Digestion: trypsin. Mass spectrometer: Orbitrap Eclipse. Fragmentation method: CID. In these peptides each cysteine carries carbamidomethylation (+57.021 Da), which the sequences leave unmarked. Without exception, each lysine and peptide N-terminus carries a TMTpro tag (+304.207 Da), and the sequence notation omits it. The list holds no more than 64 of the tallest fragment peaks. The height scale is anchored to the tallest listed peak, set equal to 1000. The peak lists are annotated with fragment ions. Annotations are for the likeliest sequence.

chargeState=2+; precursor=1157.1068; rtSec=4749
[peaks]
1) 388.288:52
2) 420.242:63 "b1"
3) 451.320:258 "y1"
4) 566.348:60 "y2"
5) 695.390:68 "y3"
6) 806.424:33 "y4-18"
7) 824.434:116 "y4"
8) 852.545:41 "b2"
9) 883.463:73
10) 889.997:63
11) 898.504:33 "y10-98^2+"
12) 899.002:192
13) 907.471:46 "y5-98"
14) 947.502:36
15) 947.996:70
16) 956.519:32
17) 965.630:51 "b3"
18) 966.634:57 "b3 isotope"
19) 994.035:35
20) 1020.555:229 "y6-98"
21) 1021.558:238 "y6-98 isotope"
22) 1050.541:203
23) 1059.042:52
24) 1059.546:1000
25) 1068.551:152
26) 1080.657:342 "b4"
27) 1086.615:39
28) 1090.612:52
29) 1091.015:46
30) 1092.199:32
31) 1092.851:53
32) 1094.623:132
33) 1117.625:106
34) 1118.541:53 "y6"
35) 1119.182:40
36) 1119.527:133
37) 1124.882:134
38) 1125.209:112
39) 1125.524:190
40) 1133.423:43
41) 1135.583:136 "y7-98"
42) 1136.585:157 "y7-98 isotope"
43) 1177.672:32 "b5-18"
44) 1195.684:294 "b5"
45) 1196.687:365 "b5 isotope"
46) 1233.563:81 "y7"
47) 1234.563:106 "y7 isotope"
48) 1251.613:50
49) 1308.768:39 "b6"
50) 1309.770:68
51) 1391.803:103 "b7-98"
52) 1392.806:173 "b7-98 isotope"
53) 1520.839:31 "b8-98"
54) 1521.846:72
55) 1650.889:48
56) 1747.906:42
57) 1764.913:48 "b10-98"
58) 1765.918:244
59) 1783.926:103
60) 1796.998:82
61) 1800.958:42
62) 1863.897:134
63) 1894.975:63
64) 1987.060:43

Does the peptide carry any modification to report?
Yes. Modification(s): phosphorylation on T7.

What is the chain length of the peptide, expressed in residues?
11 amino acid residues.

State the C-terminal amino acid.
K (lysine).

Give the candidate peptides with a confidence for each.
DKLDDLT[Phospho]EEDK
Probability correct: 0.99

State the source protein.
DUF726-domain-containing protein (PF3D7_1205900, Q8I5Y6), residues 561 to 571.

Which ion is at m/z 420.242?
m/z 420.242 is identified as b1, representing the first residue (D), charge 1+.

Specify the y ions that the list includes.
y1, y2, y3, y4, y6 and y7.